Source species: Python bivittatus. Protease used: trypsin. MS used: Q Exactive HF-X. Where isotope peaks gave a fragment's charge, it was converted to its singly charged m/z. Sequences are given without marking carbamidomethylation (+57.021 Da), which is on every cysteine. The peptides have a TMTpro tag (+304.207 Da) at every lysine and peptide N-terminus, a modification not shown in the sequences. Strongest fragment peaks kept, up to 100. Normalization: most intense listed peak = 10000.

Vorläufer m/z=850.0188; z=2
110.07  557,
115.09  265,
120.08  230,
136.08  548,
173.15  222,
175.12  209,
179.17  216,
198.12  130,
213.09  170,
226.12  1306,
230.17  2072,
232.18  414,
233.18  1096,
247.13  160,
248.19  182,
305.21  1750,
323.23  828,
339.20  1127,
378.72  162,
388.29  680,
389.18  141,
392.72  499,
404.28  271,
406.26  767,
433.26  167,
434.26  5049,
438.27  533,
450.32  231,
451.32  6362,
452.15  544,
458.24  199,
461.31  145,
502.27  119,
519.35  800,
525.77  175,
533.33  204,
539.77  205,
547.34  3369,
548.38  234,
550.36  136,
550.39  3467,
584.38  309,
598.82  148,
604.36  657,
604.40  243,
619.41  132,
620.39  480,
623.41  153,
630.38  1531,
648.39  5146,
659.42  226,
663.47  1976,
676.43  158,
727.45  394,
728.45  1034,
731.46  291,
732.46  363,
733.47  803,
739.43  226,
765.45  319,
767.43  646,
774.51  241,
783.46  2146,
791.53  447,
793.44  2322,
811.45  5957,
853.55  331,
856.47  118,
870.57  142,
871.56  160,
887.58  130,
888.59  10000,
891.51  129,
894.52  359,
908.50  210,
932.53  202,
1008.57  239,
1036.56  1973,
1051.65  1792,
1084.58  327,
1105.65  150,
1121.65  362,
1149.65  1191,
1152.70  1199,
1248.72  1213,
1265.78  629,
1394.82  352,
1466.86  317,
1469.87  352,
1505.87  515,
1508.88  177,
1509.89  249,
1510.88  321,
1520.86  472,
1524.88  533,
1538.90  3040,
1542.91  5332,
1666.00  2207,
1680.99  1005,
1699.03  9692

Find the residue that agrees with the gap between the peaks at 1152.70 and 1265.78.
The spacing of 113.08 matches leucine or isoleucine (L/I), whose residue mass is 113.08.

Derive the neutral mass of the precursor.
M = (m/z − 1.00728) × 2 = 1698.023 Da.

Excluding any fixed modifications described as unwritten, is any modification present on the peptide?
None.

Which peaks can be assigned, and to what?
136.08: Y immonium
198.12: internal-PQ-CO
226.12: internal-PQ
305.21: tag ion
339.20: internal-PQI
389.18: internal-YPQ
406.26: a1
434.26: b1
438.27: internal-PQIV
451.32: y1
502.27: internal-YPQI
519.35: a2
547.34: b2
550.39: y2
620.39: a3
630.38: b3-H2O
648.39: b3
663.47: y3
774.51: y4-NH3
783.46: a4
791.53: y4
793.44: b4-H2O
811.45: b4
871.56: y5-NH3
888.59: y5
908.50: b5
1008.57: a6
1036.56: b6
1051.65: y6
1121.65: a7
1149.65: b7
1152.70: y7
1248.72: b8
1265.78: y8
1699.03: precursor

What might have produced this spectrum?
  EITYPQIVK (prob. 0.99)